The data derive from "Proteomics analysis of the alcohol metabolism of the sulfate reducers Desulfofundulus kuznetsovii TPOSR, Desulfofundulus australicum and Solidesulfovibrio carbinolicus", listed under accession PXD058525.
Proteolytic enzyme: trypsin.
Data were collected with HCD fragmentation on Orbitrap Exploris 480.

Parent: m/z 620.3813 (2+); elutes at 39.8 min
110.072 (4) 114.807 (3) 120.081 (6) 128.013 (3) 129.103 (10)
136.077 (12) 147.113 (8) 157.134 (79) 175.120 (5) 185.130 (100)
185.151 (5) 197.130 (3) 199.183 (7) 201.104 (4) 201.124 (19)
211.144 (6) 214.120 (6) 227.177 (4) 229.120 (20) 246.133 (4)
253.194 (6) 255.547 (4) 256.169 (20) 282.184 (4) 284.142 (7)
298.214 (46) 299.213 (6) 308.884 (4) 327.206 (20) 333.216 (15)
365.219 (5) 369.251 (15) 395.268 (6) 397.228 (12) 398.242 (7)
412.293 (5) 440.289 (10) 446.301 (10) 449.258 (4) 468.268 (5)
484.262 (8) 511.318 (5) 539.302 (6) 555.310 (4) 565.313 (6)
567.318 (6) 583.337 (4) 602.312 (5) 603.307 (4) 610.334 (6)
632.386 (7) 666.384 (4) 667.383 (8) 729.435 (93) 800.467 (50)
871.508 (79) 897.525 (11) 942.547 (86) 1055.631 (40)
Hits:
1. ALLAAAPWLSVK (confidence 99%)
Elemental formula: C60H98N14O14
Cleavages seen: 9 of 11
Fragment annotation: 129.10 y1-H2O | 147.11 y1 | 157.13 a2 | 185.13 b2 | 199.18 LL-CO internal | 201.12 LS internal | 214.12 AAA internal | 227.18 LL internal | 256.17 LAA internal | 284.14 PW internal | 298.21 b3 | 327.21 LAAA internal | 333.22 y3 | 365.22 y6++ | 369.25 b4 | 397.23 PWL internal | 412.29 a5 | 440.29 b5 | 446.30 y4 | 484.26 PWLS internal | 632.39 y5 | 729.44 y6 | 800.47 y7 | 871.51 y8 | 942.55 y9 | 1055.63 y10